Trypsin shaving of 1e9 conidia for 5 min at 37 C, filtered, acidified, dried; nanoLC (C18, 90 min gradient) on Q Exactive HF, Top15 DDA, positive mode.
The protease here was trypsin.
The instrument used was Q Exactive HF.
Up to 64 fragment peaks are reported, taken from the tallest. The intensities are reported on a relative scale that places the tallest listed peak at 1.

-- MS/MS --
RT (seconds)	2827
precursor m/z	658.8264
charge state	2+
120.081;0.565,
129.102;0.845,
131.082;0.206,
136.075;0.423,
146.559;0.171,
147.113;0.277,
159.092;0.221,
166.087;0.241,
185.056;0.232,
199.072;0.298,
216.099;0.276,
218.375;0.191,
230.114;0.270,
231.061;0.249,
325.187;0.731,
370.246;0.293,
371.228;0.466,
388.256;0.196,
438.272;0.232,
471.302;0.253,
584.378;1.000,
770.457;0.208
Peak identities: y1 +K (147.113) | y3 +QI (388.256) | y5 +PV (584.378) | y6 +W (770.457) | b2 +DD (231.061) | y1-H2O (129.102) | y3-H2O (370.246) | y3-NH3 (371.228) | int(PVQ) (325.187) | int(PVQI) (438.272) | immonium W (159.092)
Likeliest peptide: DDTQSWPVQIK
Probability: 99%
Mods: none
Elemental formula: C58H89N15O20
Intensity explained: 60%
Cleavages seen: 5 of 10
Observed mass: 1315.638 Da